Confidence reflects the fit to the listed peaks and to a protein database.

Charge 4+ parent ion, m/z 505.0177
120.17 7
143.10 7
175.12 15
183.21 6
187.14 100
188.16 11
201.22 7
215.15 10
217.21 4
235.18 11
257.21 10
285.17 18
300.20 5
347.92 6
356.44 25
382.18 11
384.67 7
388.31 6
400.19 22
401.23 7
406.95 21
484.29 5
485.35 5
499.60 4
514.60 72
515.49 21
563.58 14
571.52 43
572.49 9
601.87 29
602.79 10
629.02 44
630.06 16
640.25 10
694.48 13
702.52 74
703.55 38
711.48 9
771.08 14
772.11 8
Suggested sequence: TLDFHFDISETPIIGRR
How sure: secure, 99%
Other possibilities: none
Modifications: none
Chemical formula: C91H141N25O27
Theoretical neutral mass: 2016.0429 Da
Precursor error: -0.6 ppm
Explained intensity: 66%
Backbone bonds with an ion: 9 of 16
Protein: Protein furry homolog (Fry, E9Q8I9)
Species: Mus musculus
Explained peaks: 175.12 (y1) | 388.31 (y3) | 711.48 (y6) | 356.44 (y6^2) | 406.95 (y7^2) | 571.52 (y10^2) | 629.02 (y11^2) | 771.08 (y13^2) | 563.58 (y14^3) | 601.87 (y15^3) | 215.15 (b2) | 484.29 (y4-NH3) | 694.48 (y6-NH3) | 187.14 (a2) | 514.60 (y13^3 or y9^2) | 702.52 (y12^2 or b12^2) | 120.17 (imm(F))

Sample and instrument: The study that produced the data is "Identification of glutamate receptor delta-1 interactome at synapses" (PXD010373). The sample was sourced from Mus musculus. Sample details: strain: Swiss; material: brain synaptic membrane fraction; time: postnatal day 15; extract: immunoprecipitation, on-bead tryptic digest. Proteins were proteolysed with trypsin. Mass spectrometer Orbitrap Fusion Lumos, fragmentation HCD. MS2 resolution: low (0.5 m/z tolerance).